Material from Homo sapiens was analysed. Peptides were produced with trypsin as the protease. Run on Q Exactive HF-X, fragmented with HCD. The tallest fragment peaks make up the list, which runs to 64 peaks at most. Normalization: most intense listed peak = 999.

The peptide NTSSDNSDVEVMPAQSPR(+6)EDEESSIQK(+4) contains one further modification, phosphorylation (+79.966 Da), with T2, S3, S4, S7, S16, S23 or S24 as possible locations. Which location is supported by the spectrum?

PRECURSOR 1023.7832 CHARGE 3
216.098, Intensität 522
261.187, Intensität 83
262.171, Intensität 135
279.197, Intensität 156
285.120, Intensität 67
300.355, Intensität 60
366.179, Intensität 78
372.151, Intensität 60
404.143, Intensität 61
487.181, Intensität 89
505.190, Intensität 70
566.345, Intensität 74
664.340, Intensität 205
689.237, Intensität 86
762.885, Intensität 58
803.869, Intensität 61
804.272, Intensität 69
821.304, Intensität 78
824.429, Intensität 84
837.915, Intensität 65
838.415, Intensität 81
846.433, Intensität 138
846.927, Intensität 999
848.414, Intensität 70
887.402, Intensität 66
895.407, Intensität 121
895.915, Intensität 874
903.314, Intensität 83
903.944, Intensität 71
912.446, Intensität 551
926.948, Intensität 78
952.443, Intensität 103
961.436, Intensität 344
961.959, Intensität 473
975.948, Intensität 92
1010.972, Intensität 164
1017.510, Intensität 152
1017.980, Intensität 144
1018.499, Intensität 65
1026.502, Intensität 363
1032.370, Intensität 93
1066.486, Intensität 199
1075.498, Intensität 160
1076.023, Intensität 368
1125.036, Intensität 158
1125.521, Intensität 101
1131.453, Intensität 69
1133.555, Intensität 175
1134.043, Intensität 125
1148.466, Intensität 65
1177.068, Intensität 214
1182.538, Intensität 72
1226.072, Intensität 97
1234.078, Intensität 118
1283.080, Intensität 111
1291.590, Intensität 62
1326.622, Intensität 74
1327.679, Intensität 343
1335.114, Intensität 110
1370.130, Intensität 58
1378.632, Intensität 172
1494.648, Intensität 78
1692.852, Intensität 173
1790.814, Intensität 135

The site is S16, that is, NTSSDNSDVEVMPAQS(ph)PR(+6)EDEESSIQK(+4). ion(s): y11++ at 664.340, y7 at 824.429 and y11 at 1327.679 | fits: S16 | does not fit: S23. The observation of y11++ at 664.340, y7 at 824.429 and y11 at 1327.679 is consistent with S16 and inconsistent with S24. Modification at S16 explains y15++ at 895.915, y16++ at 961.436 and y17++ at 1010.972; modification at S7 does not.

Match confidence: confident, 99%
Annotated peaks:
m/z 279.197: y2
m/z 566.345: y5
m/z 824.429: y7
m/z 1327.679: y11
m/z 664.340: y11++
m/z 1790.814: y15
m/z 895.915: y15++
m/z 961.436: y16++
m/z 1010.972: y17++
m/z 1075.498: y18++
m/z 1125.036: y19++
m/z 1182.538: y20++
m/z 1226.072: y21++
m/z 1283.080: y22++
m/z 216.098: b2
m/z 505.190: b5
m/z 821.304: b8
m/z 1148.466: b11
m/z 261.187: y2-H2O
m/z 262.171: y2-NH3
m/z 762.885: y13-H3PO4++
m/z 1692.852: y15-H3PO4
m/z 846.927: y15-H3PO4++
m/z 887.402: y15-NH3++
m/z 912.446: y16-H3PO4++
m/z 1026.502: y18-H3PO4++
m/z 1066.486: y18-H2O++
m/z 1076.023: y19-H3PO4++
m/z 1133.555: y20-H3PO4++
m/z 1177.068: y21-H3PO4++
m/z 1234.078: y22-H3PO4++
m/z 1291.590: y23-H3PO4++
m/z 1335.114: y24-H3PO4++
m/z 1378.632: y25-H3PO4++
m/z 285.120: b3-H2O
m/z 372.151: b4-H2O
m/z 487.181: b5-H2O
m/z 689.237: b7-NH3
m/z 804.272: b8-NH3
m/z 1032.370: b10-NH3
m/z 1131.453: b11-NH3
m/z 952.443: b18-H3PO4++
m/z 404.143: int(SSDN)